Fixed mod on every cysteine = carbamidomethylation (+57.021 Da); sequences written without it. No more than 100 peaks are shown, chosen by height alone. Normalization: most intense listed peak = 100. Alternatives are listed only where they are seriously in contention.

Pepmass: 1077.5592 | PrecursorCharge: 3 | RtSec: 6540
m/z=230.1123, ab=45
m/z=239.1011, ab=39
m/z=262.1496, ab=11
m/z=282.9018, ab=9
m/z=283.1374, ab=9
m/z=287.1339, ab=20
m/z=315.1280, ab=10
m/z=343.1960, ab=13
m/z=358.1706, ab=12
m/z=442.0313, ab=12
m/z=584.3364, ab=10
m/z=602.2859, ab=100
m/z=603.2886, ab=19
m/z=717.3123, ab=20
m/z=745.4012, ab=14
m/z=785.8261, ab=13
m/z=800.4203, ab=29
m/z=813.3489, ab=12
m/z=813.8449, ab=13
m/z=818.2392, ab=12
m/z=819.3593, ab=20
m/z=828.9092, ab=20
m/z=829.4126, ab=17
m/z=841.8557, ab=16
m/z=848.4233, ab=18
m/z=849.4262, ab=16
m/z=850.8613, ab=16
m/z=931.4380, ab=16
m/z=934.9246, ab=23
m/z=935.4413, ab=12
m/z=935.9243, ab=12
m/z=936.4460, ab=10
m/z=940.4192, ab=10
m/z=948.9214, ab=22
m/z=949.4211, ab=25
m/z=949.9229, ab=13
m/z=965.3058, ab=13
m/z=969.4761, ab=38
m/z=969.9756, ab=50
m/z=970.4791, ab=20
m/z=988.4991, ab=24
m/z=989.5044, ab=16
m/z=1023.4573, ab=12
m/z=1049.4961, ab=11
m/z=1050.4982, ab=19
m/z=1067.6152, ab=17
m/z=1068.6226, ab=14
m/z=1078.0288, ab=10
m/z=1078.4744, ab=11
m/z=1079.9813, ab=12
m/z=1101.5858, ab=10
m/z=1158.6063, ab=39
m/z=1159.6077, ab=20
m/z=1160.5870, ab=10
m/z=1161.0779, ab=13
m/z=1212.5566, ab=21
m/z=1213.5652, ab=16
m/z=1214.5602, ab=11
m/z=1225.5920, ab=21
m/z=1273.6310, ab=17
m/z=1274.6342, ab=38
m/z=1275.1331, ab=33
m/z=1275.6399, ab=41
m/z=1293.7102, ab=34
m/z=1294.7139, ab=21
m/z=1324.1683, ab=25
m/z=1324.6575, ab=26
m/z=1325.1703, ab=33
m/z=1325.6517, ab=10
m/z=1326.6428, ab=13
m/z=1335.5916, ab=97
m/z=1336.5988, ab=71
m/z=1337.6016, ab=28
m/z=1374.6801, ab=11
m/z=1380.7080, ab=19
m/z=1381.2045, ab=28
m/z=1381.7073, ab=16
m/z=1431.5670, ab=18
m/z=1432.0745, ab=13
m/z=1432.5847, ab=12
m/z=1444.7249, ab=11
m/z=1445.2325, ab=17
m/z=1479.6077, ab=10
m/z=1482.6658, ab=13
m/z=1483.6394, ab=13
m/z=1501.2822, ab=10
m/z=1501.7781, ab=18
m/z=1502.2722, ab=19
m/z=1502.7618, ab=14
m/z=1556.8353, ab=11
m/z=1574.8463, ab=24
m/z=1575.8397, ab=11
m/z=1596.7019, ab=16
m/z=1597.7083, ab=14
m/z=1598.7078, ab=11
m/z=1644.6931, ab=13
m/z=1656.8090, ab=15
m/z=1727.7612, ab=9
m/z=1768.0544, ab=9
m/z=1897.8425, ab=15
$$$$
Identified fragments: 800.4203 y7; 988.4991 y9; 1101.5858 y10; 1158.6063 y11; 1273.6310 y12; 1374.6801 y13; 1656.8090 y16; 828.9092 y16++; 969.4761 y19++; 1274.6342 y24++; 1324.1683 y25++; 1380.7080 y26++; 1444.7249 y27++; 1501.2822 y28++; 230.1123 b2; 343.1960 b3; 584.3364 b5; 1067.6152 b9; 1293.7102 b11; 1574.8463 b14; 1556.8353 b14-H2O; 283.1374 PGQ internal; 287.1339 GQT internal; 829.4126 y16++ M+1; 969.9756 y19++ M+1; 970.4791 y19++ M+2; 989.5044 y9 M+1; 1068.6226 b9 M+1; 1159.6077 y11 M+1; 1275.1331 y24++ M+1; 1275.6399 y24++ M+2; 1294.7139 b11 M+1; 1381.2045 y26++ M+1; 1381.7073 y26++ M+2; 1445.2325 y27++ M+1; 1501.7781 y28++ M+1; 1502.2722 y28++ M+2; 1502.7618 y28++ M+3; 1575.8397 b14 M+1
Top hit: TQLQLVVERPEPPSPGQTN(deam)GISTPEQLTGR
Certainty: high
Matched intensity: 42%
Backbone bonds with an ion: 14 of 29
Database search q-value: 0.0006
Protein: PDZ and LIM domain protein 2 (PDLIM2, A0A671U7W3)
Protein positions: 74-103
Taxon: Sparus aurata
Precursor neutral mass: 3229.656 Da

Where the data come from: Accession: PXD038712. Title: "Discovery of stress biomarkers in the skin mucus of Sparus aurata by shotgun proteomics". Sample: Sparus aurata. Protease: trypsin. MS used: Q Exactive.